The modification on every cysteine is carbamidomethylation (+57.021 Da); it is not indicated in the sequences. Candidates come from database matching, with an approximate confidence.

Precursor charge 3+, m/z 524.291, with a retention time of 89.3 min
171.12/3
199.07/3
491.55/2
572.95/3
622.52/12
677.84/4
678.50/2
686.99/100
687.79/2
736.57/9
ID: VVEVDQALLDKWR
ID confidence: good
Molecular formula: C71H115N19O21
Monoisotopic mass: 1569.8515 Da
Share of listed intensity explained: 96%
Bond coverage: 4 of 12
Source protein: Isoleucine--tRNA ligase (ileS, A6QG93)
Residues: 787-799
Organism: Staphylococcus aureus
Residues whose order the peaks leave open: D5-R13
Assignments:
572.95 y9(2+)
622.52 y10(2+) +V
686.99 y11(2+) +E
736.57 y12(2+) +V
199.07 b2 +VV
677.84 y11-18(2+)
171.12 a2

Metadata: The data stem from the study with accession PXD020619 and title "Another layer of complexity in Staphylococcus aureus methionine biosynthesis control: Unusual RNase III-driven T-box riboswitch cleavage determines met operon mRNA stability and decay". Source organism: Staphylococcus aureus subsp. aureus str. Newman. Conditions of this sample: strain: Newman; material: cells; medium: chemically defined medium without methionine; treatment: methionine addition after methionine deprivation; dose: 10 mM methionine; time: 60 min after methionine addition; method: Orbitrap Elite, label-free. Digestion of the proteins employed trypsin. Peptide fragmentation: CID. The fragment scans are low resolution (about ±0.5 m/z).